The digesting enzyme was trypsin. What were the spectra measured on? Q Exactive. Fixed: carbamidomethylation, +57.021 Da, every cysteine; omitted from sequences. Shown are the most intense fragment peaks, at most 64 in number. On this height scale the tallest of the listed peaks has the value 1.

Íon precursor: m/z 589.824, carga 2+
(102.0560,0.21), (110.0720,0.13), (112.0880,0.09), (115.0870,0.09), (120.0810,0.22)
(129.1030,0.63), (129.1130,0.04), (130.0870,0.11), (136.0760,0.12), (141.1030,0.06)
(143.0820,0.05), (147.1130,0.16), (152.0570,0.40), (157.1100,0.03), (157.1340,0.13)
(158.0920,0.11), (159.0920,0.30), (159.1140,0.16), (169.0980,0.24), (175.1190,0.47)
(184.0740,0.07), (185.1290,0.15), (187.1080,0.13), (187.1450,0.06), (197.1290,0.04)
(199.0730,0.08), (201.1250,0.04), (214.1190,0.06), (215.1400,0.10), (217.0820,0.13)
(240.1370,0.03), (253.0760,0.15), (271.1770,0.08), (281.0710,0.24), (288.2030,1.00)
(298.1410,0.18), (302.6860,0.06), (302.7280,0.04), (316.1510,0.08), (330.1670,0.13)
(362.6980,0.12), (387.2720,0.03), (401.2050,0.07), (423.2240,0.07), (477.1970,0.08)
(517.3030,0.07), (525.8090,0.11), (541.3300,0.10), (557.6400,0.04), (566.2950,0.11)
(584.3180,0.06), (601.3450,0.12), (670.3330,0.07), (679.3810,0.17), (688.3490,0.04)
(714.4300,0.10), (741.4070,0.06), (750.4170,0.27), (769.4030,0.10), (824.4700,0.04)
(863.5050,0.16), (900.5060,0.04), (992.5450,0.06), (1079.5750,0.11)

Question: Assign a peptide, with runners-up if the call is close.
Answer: VSELALYDIR (very high, 99%)

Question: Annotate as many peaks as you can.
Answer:
- 175.12: y(1)
- 288.20: y(2)
- 566.30: y(4)
- 679.38: y(5)
- 750.42: y(6)
- 863.51: y(7)
- 992.55: y(8)
- 1079.58: y(9)
- 187.11: b(2)
- 316.15: b(3)
- 157.11: y(1)-H2O
- 158.09: y(1)-NH3
- 271.18: y(2)-NH3
- 169.10: b(2)-H2O
- 298.14: b(3)-H2O
- 159.11: a(2)
- 330.17: internal SEL
- 401.21: internal SELA
- 102.06: Imm-E
- 112.09: Imm-R-NH3
- 129.11: Imm-R
- 136.08: Imm-Y

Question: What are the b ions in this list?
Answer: b2 and b3.

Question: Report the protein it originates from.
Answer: Malate dehydrogenase (tca-15, Q7S1D6), residues 45 to 54.